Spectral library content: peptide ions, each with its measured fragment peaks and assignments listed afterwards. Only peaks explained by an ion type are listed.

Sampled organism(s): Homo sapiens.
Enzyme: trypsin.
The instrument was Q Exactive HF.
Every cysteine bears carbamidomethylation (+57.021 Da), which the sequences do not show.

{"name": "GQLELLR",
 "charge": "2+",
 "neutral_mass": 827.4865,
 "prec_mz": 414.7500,
 "peak_list": [[158.092,37,"a(2)"],[169.061,18,"b(2)-NH3"],[175.119,100,"y(1)"],[186.088,41,"b(2)"],[288.201,10,"y(2)"],[401.289,9,"y(3)"],[530.331,16,"y(4)"],[643.417,54,"y(5)"]]}
Probability correct: 99%

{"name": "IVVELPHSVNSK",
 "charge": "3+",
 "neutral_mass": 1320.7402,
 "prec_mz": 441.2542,
 "peak_list": [[110.072,34,"immonium H"],[129.102,48,"y(1)-H2O"],[130.087,11,"y(1)-NH3"],[147.113,40,"y(1)"],[171.150,35,"internal VV-CO"],[185.165,100,"a(2)"],[199.145,26,"internal VV"],[201.123,45,"internal VE-CO"],[213.160,34,"b(2)"],[229.118,91,"internal VE"],[235.119,25,"internal PH"],[328.186,9,"internal VVE"],[336.179,27,"y(6) 2+"],[348.192,6,"y(3)"],[384.702,45,"y(7) 2+"],[534.289,35,"y(5)"],[671.351,24,"y(6)"],[768.402,90,"y(7)"]]}
Probability correct: 99%